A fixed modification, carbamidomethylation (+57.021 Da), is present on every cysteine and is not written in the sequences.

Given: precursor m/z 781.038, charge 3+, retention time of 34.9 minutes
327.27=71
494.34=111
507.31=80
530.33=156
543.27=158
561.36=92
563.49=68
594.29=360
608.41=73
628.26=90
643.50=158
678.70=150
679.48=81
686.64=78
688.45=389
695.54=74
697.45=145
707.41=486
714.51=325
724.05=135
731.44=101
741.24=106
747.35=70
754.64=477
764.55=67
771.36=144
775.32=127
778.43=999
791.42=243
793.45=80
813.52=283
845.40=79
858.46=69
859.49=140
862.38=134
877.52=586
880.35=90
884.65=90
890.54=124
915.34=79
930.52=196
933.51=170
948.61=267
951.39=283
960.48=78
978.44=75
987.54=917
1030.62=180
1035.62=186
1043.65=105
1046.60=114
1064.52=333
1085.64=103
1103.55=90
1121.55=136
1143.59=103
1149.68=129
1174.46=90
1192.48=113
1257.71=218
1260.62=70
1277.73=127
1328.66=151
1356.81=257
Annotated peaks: 778.43 -> y8, 877.52 -> y9, 707.41 -> y7, 688.45 -> b15-H2O^2+, 594.29 -> y6, 1064.52 -> b11, 951.39 -> b10, 948.61 -> y10, 930.52 -> y10-H2O, 1035.62 -> y11, 697.45 -> b15^2+, 859.49 -> y9-H2O, 1121.55 -> b12, 724.05 -> b16-H2O^2+, 862.38 -> b9-H2O, 1149.68 -> y12, 1277.73 -> y14, 1192.48 -> b13, 731.44 -> y16^2+, 561.36 -> b12^2+, 880.35 -> b9, 628.26 -> b7-H2O, 793.45 -> b8, 507.31 -> y5, 1260.62 -> y14-NH3
Peptide call: AADGTDDFSAIGANSAVAISM[Oxidation]AAAK (prob. 99%)
Formula: C97H157N27O38S
Monoisotopic mass: 2340.0904 Da
Order not fixed by the main ion series: A1-F8, M21-K25

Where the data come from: The study cultivates the Antarctic nanohaloarchaeon Candidatus Nanohaloarchaeum antarcticus and shows it depends on the haloarchaeal host Halorubrum lacusprofundi. Proteomics of an enrichment co-culture rich in the nanohaloarchaeon assessed its metabolic pathways and the very large SPEARE protein. Protein from one culture was separated by gel electrophoresis into molecular-weight slices, and each slice was analysed. The sample: run type: fraction series; organism: Candidatus Nanohaloarchaeum antarcticus with Halorubrum lacusprofundi (enrichment co-culture); material: cells (whole cell protein extract); extract: SDS-PAGE gel slice, in-gel trypsin digest; fraction: gel slice 52-95 kDa. Digestion protease: trypsin. Tandem mass spectra were obtained on Orbitrap Fusion Lumos. The fragment scans are low resolution (about ±0.5 m/z).